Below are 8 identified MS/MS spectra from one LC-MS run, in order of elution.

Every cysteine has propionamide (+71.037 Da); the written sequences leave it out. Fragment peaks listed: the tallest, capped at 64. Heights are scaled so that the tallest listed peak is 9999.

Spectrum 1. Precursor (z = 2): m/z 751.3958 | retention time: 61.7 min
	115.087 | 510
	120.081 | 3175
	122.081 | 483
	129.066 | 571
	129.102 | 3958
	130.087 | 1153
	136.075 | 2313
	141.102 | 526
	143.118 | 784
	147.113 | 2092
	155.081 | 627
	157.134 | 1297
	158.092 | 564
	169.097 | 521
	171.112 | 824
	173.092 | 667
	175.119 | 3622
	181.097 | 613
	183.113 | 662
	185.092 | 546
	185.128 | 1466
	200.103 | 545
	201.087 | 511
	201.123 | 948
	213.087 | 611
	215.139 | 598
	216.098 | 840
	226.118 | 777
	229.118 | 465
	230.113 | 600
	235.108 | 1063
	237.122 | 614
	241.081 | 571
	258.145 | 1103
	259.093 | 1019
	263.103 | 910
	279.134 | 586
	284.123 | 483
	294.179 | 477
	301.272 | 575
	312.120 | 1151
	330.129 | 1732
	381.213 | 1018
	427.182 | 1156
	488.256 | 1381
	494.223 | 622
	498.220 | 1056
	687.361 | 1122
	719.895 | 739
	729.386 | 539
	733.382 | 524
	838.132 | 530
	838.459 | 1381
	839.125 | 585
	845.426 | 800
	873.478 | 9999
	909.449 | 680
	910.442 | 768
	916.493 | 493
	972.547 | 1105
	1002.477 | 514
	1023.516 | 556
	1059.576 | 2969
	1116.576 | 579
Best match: EEALSVPSQTAITR
Confidence: 90%
Formula: C63H108N18O24 | Precursor mass error: -0.9 ppm | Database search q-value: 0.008 | Measured neutral mass: 1500.777 Da | Order taken from the database: P7-T13
Ion assignments:
158.092 → y1-NH3
175.119 → y1
241.081 → b2-H2O
259.093 → b2
312.120 → b3-H2O
330.129 → b3
873.478 → y8
972.547 → y9
1059.576 → y10

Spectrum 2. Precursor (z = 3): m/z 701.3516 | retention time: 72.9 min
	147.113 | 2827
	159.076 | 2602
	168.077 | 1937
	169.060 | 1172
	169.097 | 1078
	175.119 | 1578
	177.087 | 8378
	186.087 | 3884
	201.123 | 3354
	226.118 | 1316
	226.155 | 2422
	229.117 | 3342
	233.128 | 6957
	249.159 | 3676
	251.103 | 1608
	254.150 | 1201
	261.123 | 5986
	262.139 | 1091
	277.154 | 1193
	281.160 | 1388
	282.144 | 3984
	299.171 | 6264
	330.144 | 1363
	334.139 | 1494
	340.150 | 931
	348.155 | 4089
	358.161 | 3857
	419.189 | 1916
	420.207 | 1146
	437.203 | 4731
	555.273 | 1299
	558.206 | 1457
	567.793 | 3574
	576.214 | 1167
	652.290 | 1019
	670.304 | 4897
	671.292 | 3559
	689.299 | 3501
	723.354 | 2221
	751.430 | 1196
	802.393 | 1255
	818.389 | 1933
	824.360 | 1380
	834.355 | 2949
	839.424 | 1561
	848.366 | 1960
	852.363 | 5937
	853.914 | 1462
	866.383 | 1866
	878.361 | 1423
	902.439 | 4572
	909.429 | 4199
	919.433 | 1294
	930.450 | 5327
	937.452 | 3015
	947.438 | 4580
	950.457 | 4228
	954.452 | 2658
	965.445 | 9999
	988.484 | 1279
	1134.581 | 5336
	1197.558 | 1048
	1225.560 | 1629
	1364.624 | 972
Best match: QGLPAGTLDDPKWTTTSADK
Confidence: 99%
Formula: C91H144N24O33 | Precursor mass error: +0.1 ppm | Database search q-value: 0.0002 | Measured neutral mass: 2101.033 Da | Order taken from the database: Q1-G2, G6-L8, P11-K12, S17-A18
Ion assignments:
147.113 → y1
168.077 → b2-H2O
169.060 → b2-NH3
186.087 → b2
226.118 → internal PAG
262.139 → y2
281.160 → b3-H2O
282.144 → b3-NH3
299.171 → b3
420.207 → y4
555.273 → internal PAGTLD
567.793 → y10 2+
723.354 → y7
818.389 → y15 2+
853.914 → y16 2+
902.439 → y17 2+
909.429 → y8
950.457 → b10-H2O
1134.581 → y10
1364.624 → y12

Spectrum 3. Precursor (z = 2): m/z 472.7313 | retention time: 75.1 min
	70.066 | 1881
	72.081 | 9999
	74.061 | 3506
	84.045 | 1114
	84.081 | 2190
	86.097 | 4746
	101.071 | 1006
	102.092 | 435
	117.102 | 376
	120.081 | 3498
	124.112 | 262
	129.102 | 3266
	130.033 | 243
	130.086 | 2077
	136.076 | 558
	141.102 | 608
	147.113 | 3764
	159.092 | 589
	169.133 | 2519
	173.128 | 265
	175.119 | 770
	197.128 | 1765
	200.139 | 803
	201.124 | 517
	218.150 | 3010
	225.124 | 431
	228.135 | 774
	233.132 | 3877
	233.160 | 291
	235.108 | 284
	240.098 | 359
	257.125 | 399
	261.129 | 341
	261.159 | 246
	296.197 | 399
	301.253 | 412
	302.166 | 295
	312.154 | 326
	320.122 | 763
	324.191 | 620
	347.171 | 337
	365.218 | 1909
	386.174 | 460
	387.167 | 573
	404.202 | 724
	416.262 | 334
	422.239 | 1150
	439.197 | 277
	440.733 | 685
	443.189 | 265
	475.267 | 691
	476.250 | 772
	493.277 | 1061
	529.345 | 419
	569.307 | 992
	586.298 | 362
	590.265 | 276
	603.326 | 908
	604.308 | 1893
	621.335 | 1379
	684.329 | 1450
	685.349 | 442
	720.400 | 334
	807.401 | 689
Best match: M(ox)IDFGFAK
Confidence: 99%
Formula: C44H65N9O12S | Precursor mass error: +0.7 ppm | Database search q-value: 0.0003 | Measured neutral mass: 943.448 Da | Order taken from the database: M1-I2
Ion assignments:
84.081 → imm K-NH3
86.097 → imm L/I
120.081 → imm F
129.102 → y1-H2O
130.086 → y1-NH3
147.113 → y1
197.128 → b2-CH4SO
200.139 → y2-H2O
201.124 → y2-NH3
218.150 → y2
233.132 → a2
261.129 → b2
312.154 → b3-CH4SO
320.122 → internal DFG
365.218 → y3
422.239 → y4
440.733 → precursor-CH4SO 2+
569.307 → y5
684.329 → y6

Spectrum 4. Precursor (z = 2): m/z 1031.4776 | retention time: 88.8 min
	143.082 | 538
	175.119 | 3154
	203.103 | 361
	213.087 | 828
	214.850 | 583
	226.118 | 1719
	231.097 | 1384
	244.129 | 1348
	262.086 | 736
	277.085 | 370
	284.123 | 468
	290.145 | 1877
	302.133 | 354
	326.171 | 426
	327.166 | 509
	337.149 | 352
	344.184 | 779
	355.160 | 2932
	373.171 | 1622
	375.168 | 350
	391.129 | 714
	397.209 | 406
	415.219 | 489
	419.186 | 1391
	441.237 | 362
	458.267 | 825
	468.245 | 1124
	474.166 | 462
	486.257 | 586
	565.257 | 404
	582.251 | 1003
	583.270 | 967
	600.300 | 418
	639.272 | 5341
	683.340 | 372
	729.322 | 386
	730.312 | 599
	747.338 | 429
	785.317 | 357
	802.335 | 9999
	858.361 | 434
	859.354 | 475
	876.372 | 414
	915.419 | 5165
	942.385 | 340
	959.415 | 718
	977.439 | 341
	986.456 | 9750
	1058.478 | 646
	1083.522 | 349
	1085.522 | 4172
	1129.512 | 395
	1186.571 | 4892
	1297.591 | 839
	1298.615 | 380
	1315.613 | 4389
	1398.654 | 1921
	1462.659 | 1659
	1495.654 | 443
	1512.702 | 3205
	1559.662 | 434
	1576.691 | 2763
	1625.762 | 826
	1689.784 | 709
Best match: AATELNM(ox)ETVAIYGYEDR
Confidence: 99%
Formula: C88H136N22O33S | Precursor mass error: +2.2 ppm | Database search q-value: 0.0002 | Measured neutral mass: 2060.941 Da | Order taken from the database: none
Ion assignments:
143.082 → b2
175.119 → y1
203.103 → internal TE-CO
213.087 → internal TE-H2O
226.118 → b3-H2O
231.097 → internal TE
244.129 → b3
262.086 → internal NM(ox)
277.085 → internal M(ox)E
284.123 → internal ATE-H2O
290.145 → y2
302.133 → internal ATE
326.171 → internal TEL-H2O
344.184 → internal TEL
355.160 → b4-H2O
373.171 → b4
375.168 → internal LNM(ox)
391.129 → internal NM(ox)E
415.219 → internal ATEL
419.186 → y3
468.245 → b5-H2O
486.257 → b5
582.251 → y4
583.270 → b6-NH3
600.300 → b6
639.272 → y5
729.322 → b7-H2O
730.312 → b7-NH3
747.338 → b7
802.335 → y6
858.361 → b8-H2O
859.354 → b8-NH3
876.372 → b8
915.419 → y7
959.415 → b9-H2O
986.456 → y8
1058.478 → b10-H2O
1085.522 → y9
1129.512 → b11-H2O
1186.571 → y10
1315.613 → y11
1398.654 → y12-CH4SO
1462.659 → y12
1512.702 → y13-CH4SO
1559.662 → y13-NH3
1576.691 → y13
1625.762 → b15-H2O
1689.784 → y14

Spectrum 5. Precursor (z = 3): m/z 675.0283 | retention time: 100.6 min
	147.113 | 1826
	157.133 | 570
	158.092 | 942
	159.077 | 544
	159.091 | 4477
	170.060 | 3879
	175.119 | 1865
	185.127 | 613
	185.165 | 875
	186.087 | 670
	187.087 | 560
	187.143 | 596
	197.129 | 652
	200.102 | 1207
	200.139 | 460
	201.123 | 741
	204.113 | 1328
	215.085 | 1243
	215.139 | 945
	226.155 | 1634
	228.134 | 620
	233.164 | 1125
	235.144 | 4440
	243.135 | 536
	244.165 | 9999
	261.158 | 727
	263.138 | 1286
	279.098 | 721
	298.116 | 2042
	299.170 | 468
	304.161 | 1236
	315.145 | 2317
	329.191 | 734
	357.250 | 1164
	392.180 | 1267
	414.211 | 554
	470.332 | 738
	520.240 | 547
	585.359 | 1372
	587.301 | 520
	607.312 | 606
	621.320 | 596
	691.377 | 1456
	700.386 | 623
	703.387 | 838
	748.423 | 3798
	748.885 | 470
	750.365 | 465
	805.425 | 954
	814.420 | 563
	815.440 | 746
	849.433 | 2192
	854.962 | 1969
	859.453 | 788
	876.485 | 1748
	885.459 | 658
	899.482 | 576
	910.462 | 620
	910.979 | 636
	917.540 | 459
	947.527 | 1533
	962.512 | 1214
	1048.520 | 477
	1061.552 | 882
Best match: VYDKTLELNAQYDLLPK
Confidence: 99%
Formula: C93H147N21O29 | Precursor mass error: -2.1 ppm | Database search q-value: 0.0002 | Measured neutral mass: 2022.063 Da | Order taken from the database: V1-Y2, D3-T5, L6-E7
Ion assignments:
147.113 → y1
158.092 → internal NA-CO
186.087 → internal NA
187.143 → internal TL-CO
197.129 → internal TL-H2O
200.102 → internal AQ
200.139 → internal LN-CO
215.139 → internal TL
226.155 → y2-H2O
228.134 → internal LN
235.144 → a2
243.135 → internal LE
244.165 → y2
263.138 → b2
279.098 → internal YD
299.170 → internal LNA
304.161 → b5 2+
357.250 → y3
392.180 → internal YDL
470.332 → y4
520.240 → internal QYDL
585.359 → y5
607.312 → b5
700.386 → y12-NH3 2+
748.423 → y6
849.433 → b7
859.453 → y7-NH3
876.485 → y7
947.527 → y8
962.512 → b8
1061.552 → y9

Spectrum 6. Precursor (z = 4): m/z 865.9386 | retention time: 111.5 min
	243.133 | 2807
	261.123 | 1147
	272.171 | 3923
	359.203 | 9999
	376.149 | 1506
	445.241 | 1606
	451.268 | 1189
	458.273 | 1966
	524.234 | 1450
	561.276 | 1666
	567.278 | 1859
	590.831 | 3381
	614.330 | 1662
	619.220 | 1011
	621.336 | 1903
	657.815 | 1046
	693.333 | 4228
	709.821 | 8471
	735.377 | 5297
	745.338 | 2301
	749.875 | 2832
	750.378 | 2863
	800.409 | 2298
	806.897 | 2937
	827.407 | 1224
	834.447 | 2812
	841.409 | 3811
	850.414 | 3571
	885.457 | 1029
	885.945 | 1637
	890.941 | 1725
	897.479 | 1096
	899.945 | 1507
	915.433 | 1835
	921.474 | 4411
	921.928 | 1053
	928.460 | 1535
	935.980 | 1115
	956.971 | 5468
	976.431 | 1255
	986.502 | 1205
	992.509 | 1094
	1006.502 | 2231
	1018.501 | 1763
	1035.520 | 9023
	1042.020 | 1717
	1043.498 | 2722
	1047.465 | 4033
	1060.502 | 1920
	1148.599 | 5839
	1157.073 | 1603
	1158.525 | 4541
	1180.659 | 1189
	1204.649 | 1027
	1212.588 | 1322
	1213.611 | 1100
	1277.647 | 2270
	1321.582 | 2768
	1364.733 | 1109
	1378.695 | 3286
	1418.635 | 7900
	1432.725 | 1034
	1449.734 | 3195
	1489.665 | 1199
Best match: RAAEYM(ox)THAPLGALNSVGGVATEINSVNYVSPR
Confidence: 99%
Formula: C149H238N44O49S | Precursor mass error: +1.4 ppm | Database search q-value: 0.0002 | Measured neutral mass: 3459.725 Da | Order taken from the database: R1-H8, P10-G12, P32-R33
Ion assignments:
243.133 → internal EI
272.171 → y2
359.203 → y3
458.273 → y4
524.234 → b9 2+
567.278 → b16 3+
621.336 → y5
657.815 → b12 2+
693.333 → b13 2+
735.377 → y6
749.875 → b14 2+
750.378 → b14 2+ M+1
806.897 → b15 2+
834.447 → y7
841.409 → b16-H2O 2+
850.414 → b16 2+
890.941 → b17-H2O 2+
899.945 → b17 2+
921.474 → y8
928.460 → b18 2+
956.971 → b19 2+
976.431 → b8
1006.502 → b20 2+
1018.501 → y9-NH3
1035.520 → y9
1042.020 → b21 2+
1047.465 → b9
1148.599 → y10
1157.073 → b23 2+
1213.611 → b24 2+
1277.647 → y11
1378.695 → y12
1449.734 → y13

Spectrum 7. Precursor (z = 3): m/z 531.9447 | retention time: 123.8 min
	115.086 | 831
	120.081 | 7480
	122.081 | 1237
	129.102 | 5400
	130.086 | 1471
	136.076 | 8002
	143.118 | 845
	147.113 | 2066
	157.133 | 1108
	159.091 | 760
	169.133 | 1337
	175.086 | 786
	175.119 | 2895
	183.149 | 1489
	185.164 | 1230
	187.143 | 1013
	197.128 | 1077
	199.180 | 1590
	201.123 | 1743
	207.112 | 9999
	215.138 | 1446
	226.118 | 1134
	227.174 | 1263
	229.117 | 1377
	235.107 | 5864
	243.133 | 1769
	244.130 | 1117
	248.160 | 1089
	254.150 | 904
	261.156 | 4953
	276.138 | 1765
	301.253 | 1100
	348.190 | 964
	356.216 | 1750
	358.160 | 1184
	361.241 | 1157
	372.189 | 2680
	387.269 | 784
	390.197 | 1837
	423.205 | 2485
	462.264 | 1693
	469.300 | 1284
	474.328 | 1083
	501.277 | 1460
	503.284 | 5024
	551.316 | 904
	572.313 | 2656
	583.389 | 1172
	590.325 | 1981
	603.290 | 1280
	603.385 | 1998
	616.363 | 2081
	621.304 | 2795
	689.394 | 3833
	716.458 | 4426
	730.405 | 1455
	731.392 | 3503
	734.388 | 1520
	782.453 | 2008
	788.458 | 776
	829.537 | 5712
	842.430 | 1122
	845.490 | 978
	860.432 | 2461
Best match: M(ox)KFPTLEDILENK
Confidence: 99%
Formula: C71H116N16O23S | Precursor mass error: +0.2 ppm | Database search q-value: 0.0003 | Measured neutral mass: 1592.812 Da | Order taken from the database: M1-K2, P4-T5
Ion assignments:
120.081 → imm F
129.102 → y1-H2O
130.086 → y1-NH3
147.113 → y1
244.130 → y2-NH3
261.156 → y2
276.138 → b2
356.216 → internal ILE
358.160 → internal LED
372.189 → y3-H2O
390.197 → y3
423.205 → b3
503.284 → y4
603.290 → b5-H2O
616.363 → y5
621.304 → b5
731.392 → y6
734.388 → b6
842.430 → y7-H2O
860.432 → y7

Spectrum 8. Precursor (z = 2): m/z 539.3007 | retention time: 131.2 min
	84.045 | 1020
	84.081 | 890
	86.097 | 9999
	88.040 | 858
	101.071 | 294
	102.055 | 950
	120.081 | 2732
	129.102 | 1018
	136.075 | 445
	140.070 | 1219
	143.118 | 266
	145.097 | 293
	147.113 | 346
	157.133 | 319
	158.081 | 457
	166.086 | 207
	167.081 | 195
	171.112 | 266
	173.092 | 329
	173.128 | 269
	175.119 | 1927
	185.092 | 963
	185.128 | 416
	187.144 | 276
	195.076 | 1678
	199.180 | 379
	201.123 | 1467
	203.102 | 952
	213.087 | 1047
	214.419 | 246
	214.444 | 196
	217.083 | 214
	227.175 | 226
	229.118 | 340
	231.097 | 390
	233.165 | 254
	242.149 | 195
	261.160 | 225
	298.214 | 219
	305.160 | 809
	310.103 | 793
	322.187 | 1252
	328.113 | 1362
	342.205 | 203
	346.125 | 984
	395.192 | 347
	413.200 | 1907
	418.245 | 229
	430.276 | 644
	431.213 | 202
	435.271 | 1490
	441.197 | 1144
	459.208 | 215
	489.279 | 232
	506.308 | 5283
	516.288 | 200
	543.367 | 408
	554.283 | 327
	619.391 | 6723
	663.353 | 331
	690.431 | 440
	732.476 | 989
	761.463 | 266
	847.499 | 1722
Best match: ETDILALFR
Confidence: 99%
Formula: C49H80N12O15 | Precursor mass error: +0.2 ppm | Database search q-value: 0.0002 | Measured neutral mass: 1076.587 Da | Order taken from the database: E1-T2
Ion assignments:
84.045 → imm E-H2O
86.097 → imm L/I
88.040 → imm D
102.055 → a1
120.081 → imm F
157.133 → internal LA-CO
175.119 → y1
185.128 → internal LA
199.180 → internal IL-CO
201.123 → internal DI-CO
203.102 → a2
213.087 → b2-H2O
217.083 → internal TD
227.175 → internal IL
229.118 → internal DI
231.097 → b2
233.165 → internal LF-CO
261.160 → internal LF
298.214 → internal ILA
305.160 → y2-NH3
322.187 → y2
328.113 → b3-H2O
346.125 → b3
418.245 → y3-NH3
431.213 → a4
435.271 → y3
441.197 → b4-H2O
459.208 → b4
489.279 → y4-NH3
506.308 → y4
554.283 → b5-H2O
619.391 → y5
732.476 → y6
847.499 → y7

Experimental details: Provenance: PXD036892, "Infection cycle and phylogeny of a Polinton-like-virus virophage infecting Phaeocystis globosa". The sample: method: Q Exactive HF. Proteolysis: trypsin. Fragmentation mode: HCD.